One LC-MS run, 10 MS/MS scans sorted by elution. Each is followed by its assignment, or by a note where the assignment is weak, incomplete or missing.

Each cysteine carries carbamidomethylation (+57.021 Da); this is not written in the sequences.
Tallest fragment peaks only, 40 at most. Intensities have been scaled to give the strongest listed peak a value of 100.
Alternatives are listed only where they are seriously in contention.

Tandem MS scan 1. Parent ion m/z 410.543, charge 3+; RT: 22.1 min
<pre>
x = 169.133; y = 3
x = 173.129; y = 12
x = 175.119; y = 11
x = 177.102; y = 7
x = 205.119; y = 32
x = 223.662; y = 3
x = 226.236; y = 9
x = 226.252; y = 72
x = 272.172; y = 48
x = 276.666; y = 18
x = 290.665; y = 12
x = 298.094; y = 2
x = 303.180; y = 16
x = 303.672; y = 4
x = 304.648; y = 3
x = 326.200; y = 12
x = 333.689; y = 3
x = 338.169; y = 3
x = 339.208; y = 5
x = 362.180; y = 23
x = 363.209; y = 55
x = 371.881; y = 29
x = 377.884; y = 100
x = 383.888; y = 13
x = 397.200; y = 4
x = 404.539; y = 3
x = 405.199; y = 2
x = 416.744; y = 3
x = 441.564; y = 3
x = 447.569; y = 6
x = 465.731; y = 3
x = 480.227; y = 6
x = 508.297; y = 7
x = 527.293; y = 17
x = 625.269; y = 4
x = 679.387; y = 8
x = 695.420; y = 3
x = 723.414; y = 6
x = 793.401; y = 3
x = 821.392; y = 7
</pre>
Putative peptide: S[Phospho]LRTSPVHPR
ID confidence: about even, 55%
Other candidates: SLRTS[Phospho]PVHPR, less likely, 35%; SLRT[Phospho]SPVHPR, less likely, 10%
Same sequence; the site is what is uncertain.
Ions assigned, assuming the first:
| m/z | ion |
|---|---|
| 377.884 | p-H3PO4+++ |
| 272.172 | y2+ |
| 205.119 | y3++ |
| 527.293 | b5-H3PO4+ |
| 303.180 | y5++ |
| 175.119 | y1+ |
| 508.297 | y4+ |
| 821.392 | b7+ |
| 723.414 | b7-H3PO4+ |
| 625.269 | b5+ |
| 793.401 | a7+ |
| 404.539 | p-H2O+++ |

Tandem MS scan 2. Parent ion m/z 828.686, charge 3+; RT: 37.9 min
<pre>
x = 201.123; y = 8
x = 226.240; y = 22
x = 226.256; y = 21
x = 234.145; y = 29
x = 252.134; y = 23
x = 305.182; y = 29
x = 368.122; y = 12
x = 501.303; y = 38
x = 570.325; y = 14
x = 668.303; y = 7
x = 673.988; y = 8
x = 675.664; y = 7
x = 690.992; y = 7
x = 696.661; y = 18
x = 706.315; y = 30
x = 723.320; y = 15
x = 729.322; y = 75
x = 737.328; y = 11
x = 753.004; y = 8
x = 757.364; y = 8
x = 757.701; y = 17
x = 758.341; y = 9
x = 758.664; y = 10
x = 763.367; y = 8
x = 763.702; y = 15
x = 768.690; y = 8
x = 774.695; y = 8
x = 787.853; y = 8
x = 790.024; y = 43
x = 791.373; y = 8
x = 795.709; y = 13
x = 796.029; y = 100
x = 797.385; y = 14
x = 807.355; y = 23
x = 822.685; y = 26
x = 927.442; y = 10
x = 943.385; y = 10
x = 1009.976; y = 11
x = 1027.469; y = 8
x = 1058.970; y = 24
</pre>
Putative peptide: LSS[Phospho]PSDKDTPSM[Oxidation]NTMKS[Phospho]PVASK
ID confidence: more likely than not, 70%
Other candidates: LSS[Phospho]PSDKDTPSMNTM[Oxidation]KS[Phospho]PVASK, less likely, 15%
Same sequence; the site is what is uncertain.
Ions assigned, assuming the first:
| m/z | ion |
|---|---|
| 796.029 | p-H3PO4+++ |
| 501.303 | y5+ |
| 706.315 | y19+++ |
| 305.182 | y3+ |
| 234.145 | y2+ |
| 822.685 | p-H2O+++ |
| 1058.970 | y19++ |
| 807.355 | p-CH4SO+++ |
| 570.325 | y6-H3PO4+ |
| 368.122 | b3+ |
| 1009.976 | y19-H3PO4++ |
| 737.328 | y13++ |
| 943.385 | b17-H3PO4++ |
| 927.442 | y8+ |
| 201.123 | b2+ |
| 787.853 | y14++ |
| 668.303 | y6+ |

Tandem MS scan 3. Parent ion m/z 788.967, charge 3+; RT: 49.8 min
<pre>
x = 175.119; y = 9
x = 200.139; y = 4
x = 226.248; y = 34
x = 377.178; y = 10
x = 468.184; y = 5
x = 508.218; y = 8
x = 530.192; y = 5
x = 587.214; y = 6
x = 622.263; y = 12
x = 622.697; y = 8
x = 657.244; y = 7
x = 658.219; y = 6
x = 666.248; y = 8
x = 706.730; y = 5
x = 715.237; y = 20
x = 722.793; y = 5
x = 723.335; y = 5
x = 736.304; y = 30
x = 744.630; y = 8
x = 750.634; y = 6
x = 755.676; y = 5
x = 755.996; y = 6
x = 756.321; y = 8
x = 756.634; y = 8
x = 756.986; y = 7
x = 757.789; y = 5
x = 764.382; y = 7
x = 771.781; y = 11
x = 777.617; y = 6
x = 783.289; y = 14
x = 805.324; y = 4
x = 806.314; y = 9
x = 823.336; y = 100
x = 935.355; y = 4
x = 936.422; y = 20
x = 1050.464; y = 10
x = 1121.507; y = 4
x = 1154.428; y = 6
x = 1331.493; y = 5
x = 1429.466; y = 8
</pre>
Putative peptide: AS[Phospho]SGIEAHS[Phospho]DEANISNNMSDR
ID confidence: about even, 50%
Other candidates: ASS[Phospho]GIEAHS[Phospho]DEANISNNMSDR, about even, 45%
Same sequence; the site is what is uncertain.
Ions assigned, assuming the first:
| m/z | ion |
|---|---|
| 823.336 | y7+ |
| 736.304 | y6+ |
| 936.422 | y8+ |
| 715.237 | b13++ |
| 783.289 | p-NH3+++ |
| 622.263 | y5+ |
| 771.781 | b14++ |
| 377.178 | y3+ |
| 1050.464 | y9+ |
| 806.314 | y7-NH3+ |
| 175.119 | y1+ |
| 622.697 | b11++ |
| 666.248 | b13-H3PO4++ |
| 508.218 | y4+ |
| 1429.466 | b13+ |
| 658.219 | b12++ |
| 722.793 | b14-H3PO4++ |
| 757.789 | y13-H2O++ |
| 1331.493 | b13-H3PO4+ |
| 706.730 | b13-NH3++ |
| 935.355 | y16++ |
| 1121.507 | y10+ |
| 805.324 | y7-H2O+ |

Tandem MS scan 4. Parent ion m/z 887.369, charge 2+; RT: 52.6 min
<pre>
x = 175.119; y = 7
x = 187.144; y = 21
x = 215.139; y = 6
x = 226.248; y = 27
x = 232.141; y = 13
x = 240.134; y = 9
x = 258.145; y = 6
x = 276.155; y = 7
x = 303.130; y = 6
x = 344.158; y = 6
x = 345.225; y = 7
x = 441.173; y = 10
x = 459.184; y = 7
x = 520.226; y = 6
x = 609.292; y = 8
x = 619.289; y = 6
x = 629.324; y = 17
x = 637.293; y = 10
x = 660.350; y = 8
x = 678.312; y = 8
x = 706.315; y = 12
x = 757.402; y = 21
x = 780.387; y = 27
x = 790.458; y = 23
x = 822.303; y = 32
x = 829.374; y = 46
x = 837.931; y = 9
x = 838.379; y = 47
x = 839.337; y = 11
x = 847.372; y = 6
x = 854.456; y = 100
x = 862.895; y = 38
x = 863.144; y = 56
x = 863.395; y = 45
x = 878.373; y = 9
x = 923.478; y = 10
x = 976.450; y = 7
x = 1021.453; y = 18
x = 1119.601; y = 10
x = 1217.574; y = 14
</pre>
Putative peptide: TGGSSS[Phospho]PVS[Phospho]PPPAM[Oxidation]IGR
ID confidence: more likely than not, 65%
Other candidates: TGGSS[Phospho]SPVS[Phospho]PPPAM[Oxidation]IGR, less likely, 30%
Same sequence; the site is what is uncertain.
Ions assigned, assuming the first:
| m/z | ion |
|---|---|
| 854.456 | y8+ |
| 838.379 | p-H3PO4++ |
| 822.303 | b9-H3PO4+ |
| 790.458 | y8-CH4SO+ |
| 757.402 | y7+ |
| 1021.453 | y9+ |
| 1217.574 | y11+ |
| 232.141 | y2+ |
| 1119.601 | y11-H3PO4+ |
| 923.478 | y9-H3PO4+ |
| 609.292 | y11++ |
| 660.350 | y6+ |
| 345.225 | y3+ |
| 175.119 | y1+ |
| 459.184 | b6-H3PO4+ |
| 303.130 | b4+ |

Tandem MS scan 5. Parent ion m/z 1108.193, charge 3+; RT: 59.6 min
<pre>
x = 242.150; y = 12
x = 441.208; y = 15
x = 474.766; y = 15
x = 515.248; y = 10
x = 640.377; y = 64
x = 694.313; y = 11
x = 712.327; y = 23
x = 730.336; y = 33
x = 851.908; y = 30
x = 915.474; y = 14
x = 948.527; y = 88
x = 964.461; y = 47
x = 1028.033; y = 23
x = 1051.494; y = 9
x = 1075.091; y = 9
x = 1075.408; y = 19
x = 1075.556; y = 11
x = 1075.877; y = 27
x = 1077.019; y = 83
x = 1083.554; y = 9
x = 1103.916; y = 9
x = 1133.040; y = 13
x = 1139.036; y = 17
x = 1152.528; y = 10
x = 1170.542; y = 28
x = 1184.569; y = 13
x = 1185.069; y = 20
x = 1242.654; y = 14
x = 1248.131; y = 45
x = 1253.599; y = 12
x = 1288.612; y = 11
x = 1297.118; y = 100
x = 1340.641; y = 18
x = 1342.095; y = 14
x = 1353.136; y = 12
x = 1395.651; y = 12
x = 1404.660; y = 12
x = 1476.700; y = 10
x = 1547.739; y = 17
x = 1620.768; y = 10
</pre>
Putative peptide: GIAEGSSQPQSQPQPQPHQPQS[Phospho]PPNPPALSR
ID confidence: highly likely, 90%
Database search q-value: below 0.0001
Ions assigned:
| m/z | ion |
|---|---|
| 1297.118 | y23++ |
| 948.527 | y9+ |
| 1077.019 | y19++ |
| 640.377 | y6+ |
| 964.461 | y17++ |
| 1248.131 | y23-H3PO4++ |
| 730.336 | b8+ |
| 851.908 | y15++ |
| 1170.542 | b12+ |
| 1028.033 | y19-H3PO4++ |
| 712.327 | b8-H2O+ |
| 1185.069 | y21++ iso1 |
| 1340.641 | y12+ |
| 1139.036 | b22-H3PO4++ |
| 441.208 | int. SQPQ |
| 474.766 | y9++ |
| 1342.095 | b25++ |
| 915.474 | y17-H3PO4++ |
| 1242.654 | y12-H3PO4+ |
| 1184.569 | y21++ |
| 1395.651 | b14+ |
| 242.150 | b3+ |
| 1404.660 | y25++ |
| 1288.612 | y23-NH3++ |
| 1152.528 | b12-H2O+ |
| 515.248 | b6+ |
| 1620.768 | b16+ |
| 1476.700 | y27++ |
| 1051.494 | y29+++ |

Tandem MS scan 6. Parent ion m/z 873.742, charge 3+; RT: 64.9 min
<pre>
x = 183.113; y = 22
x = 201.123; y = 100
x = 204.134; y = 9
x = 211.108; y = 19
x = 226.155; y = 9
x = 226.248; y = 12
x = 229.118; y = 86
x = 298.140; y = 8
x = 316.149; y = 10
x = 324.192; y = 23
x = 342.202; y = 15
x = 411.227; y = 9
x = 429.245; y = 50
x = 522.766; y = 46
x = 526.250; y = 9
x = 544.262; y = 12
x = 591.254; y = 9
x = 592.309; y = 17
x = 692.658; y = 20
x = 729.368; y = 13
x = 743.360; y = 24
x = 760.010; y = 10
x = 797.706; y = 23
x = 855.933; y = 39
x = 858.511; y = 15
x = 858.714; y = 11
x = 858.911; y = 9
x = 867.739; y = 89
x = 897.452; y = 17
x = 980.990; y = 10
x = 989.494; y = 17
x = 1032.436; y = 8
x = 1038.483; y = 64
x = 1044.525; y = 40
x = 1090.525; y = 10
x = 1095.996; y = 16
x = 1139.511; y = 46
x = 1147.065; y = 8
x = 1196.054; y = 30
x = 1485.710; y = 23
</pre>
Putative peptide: EVISDPST[Phospho]PKPNTEPFAHYPQGK
ID confidence: almost certain, 98%
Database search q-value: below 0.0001
Taxon: Arabidopsis thaliana
Ions assigned:
| m/z | ion |
|---|---|
| 201.123 | a2+ |
| 867.739 | p-H2O+++ |
| 229.118 | b2+ |
| 1038.483 | y18++ |
| 429.245 | y4+ |
| 1139.511 | y20++ |
| 522.766 | y9++ |
| 1044.525 | y9+ |
| 855.933 | y15++ |
| 1196.054 | y21++ |
| 743.360 | y13++ |
| 324.192 | b3-H2O+ |
| 797.706 | y21+++ |
| 1485.710 | y13+ |
| 211.108 | b2-H2O+ |
| 592.309 | y5+ |
| 897.452 | y16-H3PO4++ |
| 989.494 | y18-H3PO4++ |
| 1095.996 | b19++ |
| 342.202 | b3+ |
| 729.368 | y6+ |
| 544.262 | b5+ |
| 316.149 | int. ISD |
| 1090.525 | y20-H3PO4++ |
| 760.010 | y20+++ |
| 591.254 | int. PST[Phospho]PK |
| 526.250 | b5-H2O+ |
| 204.134 | y2+ |
| 411.227 | b4-H2O+ |
| 226.155 | int. PK |
| 298.140 | int. ISD-H2O |
| 1147.065 | y21-H3PO4++ |

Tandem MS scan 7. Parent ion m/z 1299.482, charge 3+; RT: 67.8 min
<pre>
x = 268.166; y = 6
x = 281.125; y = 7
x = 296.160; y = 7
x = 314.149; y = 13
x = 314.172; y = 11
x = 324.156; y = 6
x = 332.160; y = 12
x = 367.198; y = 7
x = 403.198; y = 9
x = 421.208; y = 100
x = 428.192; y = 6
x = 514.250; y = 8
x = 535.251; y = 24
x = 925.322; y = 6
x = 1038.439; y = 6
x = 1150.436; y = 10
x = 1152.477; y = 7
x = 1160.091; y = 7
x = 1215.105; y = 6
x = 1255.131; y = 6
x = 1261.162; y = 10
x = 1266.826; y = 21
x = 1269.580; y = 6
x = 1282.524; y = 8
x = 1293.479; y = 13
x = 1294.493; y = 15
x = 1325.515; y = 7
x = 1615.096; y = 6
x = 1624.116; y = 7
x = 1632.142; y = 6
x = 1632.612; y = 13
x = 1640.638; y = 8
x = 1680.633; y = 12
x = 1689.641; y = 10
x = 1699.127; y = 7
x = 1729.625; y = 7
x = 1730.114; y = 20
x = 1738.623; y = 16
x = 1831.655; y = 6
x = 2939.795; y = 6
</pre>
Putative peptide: ELAAEES[Phospho]DGS[Phospho]VKEDDDDDEDSSESGKSEM[Oxidation]VNPSFA
ID confidence: less likely, 30%
Other candidates: ELAAEES[Phospho]DGSVKEDDDDDEDS[Phospho]SESGKSEM[Oxidation]VNPSFA, less likely, 10%; ELAAEES[Phospho]DGSVKEDDDDDEDSS[Phospho]ESGKSEM[Oxidation]VNPSFA, less likely, 10%
Same sequence; the site is what is uncertain.
Ions assigned, assuming the first:
| m/z | ion |
|---|---|
| 421.208 | y4+ |
| 535.251 | y5+ |
| 1266.826 | p-H3PO4+++ |
| 1730.114 | b31-NH3++ |
| 1738.623 | b31++ |
| 314.149 | int. PSF-H2O |
| 1293.479 | p-H2O+++ |
| 1632.612 | b30-H3PO4++ |
| 332.160 | int. PSF |
| 314.172 | b3+ |
| 1150.436 | b11-H3PO4+ |
| 1689.641 | b31-H3PO4++ |
| 403.198 | y4-H2O+ |
| 514.250 | b5+ |
| 1729.625 | b31-H2O++ |
| 296.160 | b3-H2O+ |
| 367.198 | b4-H2O+ |
| 925.322 | b8+ |
| 324.156 | y3+ |
| 1269.580 | y12+ |

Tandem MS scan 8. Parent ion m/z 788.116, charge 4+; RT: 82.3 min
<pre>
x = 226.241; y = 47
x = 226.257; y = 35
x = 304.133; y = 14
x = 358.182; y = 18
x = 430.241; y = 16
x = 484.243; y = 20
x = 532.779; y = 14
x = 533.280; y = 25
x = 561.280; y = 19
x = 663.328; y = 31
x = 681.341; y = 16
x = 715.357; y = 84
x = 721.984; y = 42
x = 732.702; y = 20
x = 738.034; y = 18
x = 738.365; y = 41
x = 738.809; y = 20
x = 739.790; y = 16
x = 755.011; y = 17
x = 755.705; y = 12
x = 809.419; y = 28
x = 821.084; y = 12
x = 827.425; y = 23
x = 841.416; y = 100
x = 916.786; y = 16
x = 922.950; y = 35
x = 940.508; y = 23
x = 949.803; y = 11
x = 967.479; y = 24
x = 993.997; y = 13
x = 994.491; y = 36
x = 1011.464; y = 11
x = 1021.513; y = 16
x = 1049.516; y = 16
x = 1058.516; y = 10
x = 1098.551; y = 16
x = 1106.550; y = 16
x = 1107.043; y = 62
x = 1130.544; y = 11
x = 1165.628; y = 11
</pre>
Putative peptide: GM[Oxidation]VSSGGPVS[Phospho]PGPVYPGGRPGAGGLM[Oxidation]PGMPGTR
ID confidence: more likely than not, 65%
Other candidates: GM[Oxidation]VSS[Phospho]GGPVSPGPVYPGGRPGAGGLM[Oxidation]PGMPGTR, less likely, 10%; GM[Oxidation]VS[Phospho]SGGPVSPGPVYPGGRPGAGGLM[Oxidation]PGMPGTR, less likely, 10%
Same sequence; the site is what is uncertain.
Ions assigned, assuming the first:
| m/z | ion |
|---|---|
| 841.416 | y18++ |
| 715.357 | y7+ |
| 922.950 | y19++ |
| 809.419 | y18-CH4SO++ |
| 561.280 | y5+ |
| 358.182 | y7++ |
| 1049.516 | y22++ |
| 430.241 | y4+ |
| 304.133 | b3+ |
| 1011.464 | b12-H3PO4+ |

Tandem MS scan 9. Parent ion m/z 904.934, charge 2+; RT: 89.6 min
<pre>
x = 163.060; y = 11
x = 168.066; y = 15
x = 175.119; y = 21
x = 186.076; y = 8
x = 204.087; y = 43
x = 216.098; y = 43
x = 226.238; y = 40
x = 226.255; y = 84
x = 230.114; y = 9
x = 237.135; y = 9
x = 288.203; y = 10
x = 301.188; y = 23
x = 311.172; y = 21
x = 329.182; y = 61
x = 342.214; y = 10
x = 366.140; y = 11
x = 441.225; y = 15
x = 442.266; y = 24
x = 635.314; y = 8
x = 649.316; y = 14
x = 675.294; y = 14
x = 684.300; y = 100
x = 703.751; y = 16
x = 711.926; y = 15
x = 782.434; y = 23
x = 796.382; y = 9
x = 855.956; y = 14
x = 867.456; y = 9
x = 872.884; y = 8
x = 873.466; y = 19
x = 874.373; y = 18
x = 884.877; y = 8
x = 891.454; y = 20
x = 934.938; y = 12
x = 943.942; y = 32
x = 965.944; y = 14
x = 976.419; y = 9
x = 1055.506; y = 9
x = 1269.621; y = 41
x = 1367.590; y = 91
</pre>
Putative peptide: NTLLPPDS[Phospho]PGTSSLMAK
ID confidence: more likely than not, 75%
Other candidates: NTLLPPDSPGTSS[Phospho]LMAK, less likely, 5%
Same sequence; the site is what is uncertain.
Taxon: Arabidopsis thaliana
Ions assigned, assuming the first:
| m/z | ion |
|---|---|
| 684.300 | y13++ |
| 1367.590 | y13+ |
| 329.182 | b3+ |
| 216.098 | b2+ |
| 1269.621 | y13-H3PO4+ |
| 442.266 | b4+ |
| 301.188 | a3+ |
| 311.172 | b3-H2O+ |
| 891.454 | y9+ |
| 675.294 | y13-H2O++ |
| 635.314 | y13-H3PO4++ |

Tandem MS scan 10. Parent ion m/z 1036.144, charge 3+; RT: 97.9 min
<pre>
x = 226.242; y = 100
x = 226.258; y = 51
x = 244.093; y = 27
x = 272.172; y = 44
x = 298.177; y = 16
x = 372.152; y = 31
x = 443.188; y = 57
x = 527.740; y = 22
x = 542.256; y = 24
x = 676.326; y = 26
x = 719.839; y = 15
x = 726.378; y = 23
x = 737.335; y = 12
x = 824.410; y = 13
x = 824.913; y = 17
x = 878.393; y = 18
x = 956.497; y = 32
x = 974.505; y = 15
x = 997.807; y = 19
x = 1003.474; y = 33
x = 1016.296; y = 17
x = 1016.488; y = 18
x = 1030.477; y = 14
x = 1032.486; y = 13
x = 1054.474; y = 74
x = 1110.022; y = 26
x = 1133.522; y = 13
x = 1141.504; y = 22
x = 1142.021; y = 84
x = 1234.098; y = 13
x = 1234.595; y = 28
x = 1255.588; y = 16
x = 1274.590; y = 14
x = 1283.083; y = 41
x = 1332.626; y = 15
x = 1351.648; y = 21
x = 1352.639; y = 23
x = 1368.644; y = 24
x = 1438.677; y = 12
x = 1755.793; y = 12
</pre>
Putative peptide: DQQAVGYMANHEPLNSPLSPGYGLQS[Phospho]PR
ID confidence: highly likely, 90%
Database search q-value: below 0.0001
Ions assigned:
| m/z | ion |
|---|---|
| 1054.474 | y9+ |
| 443.188 | b4+ |
| 272.172 | y2+ |
| 1283.083 | y23++ |
| 1003.474 | p-H3PO4+++ |
| 956.497 | y9-H3PO4+ |
| 372.152 | b3+ |
| 1234.595 | y23-H3PO4++ iso1 |
| 244.093 | b2+ |
| 676.326 | y12++ |
| 542.256 | b5+ |
| 1141.504 | y10+ |
| 527.740 | y9++ |
| 1351.648 | y12+ |
| 997.807 | y27+++ |
| 878.393 | b16++ |
| 298.177 | int. SPL |
| 719.839 | y13++ |
| 1332.626 | y24++ |
| 1030.477 | p-NH3+++ |
| 1234.098 | y23-H3PO4++ |
| 1755.793 | b16+ |
| 737.335 | y6+ |
| 1438.677 | y13+ |

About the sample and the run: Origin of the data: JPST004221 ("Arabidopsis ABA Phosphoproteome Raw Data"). The sample was sourced from Arabidopsis thaliana. Experimental condition: strain: Col-0; genotype: wild type; material: root; treatment: abscisic acid (ABA); dose: 50 µM; time: 0 min; extract: phosphopeptide enrichment (HAMMOC). The proteins had been digested by trypsin. The spectra come from Q Exactive, and fragmentation was by HCD.